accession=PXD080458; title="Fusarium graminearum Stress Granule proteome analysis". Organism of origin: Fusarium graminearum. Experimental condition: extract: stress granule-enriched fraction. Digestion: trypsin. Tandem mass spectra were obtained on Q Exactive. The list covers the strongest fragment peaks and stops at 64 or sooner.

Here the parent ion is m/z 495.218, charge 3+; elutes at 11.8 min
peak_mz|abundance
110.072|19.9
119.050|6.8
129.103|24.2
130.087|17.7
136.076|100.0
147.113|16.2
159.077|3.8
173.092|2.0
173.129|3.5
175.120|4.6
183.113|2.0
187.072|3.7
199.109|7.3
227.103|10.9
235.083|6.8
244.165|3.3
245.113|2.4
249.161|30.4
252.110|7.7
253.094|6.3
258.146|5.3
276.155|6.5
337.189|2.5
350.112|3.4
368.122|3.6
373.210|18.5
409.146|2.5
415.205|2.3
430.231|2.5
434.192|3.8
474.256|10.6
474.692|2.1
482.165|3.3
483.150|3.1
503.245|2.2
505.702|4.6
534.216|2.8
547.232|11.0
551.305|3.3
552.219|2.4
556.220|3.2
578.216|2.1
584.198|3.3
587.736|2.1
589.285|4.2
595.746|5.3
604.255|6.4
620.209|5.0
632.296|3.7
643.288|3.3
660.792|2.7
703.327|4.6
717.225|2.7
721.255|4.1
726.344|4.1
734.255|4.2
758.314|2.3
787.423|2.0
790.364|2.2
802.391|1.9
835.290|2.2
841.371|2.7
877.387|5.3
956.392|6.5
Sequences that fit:
#1 YLNHDDHDTPEK 99%
Modified residues: none
Chemical formula: C63H90N18O24
Bonds covered: 11 of 11
Protein match: Cytochrome b561 domain-containing protein (FUG_LOCUS35118, A0A4E9D2Q4)
Measured neutral mass: 1482.632 Da
Residues the ladder does not order: none
Identified fragments: 136.076 immonium Y; 249.161 a2; 129.103 y1-H2O; 110.072 immonium H; 373.210 y3; 130.087 y1-NH3; 147.113 y1; 547.232 y9++; 227.103 internal PE; 474.256 y4; 252.110 internal NH; 199.109 internal TP; 276.155 y2; 956.392 y8; 604.255 y10++; 253.094 internal HD; 258.146 y2-H2O; 595.746 b10-H2O++; 505.702 b8++; 589.285 y5; 726.344 y6; 368.122 internal HDD; 482.165 internal NHDD; 643.288 b5; 556.220 b9++; 483.150 internal DDHD; 841.371 y7; 660.792 y11++; 758.314 b6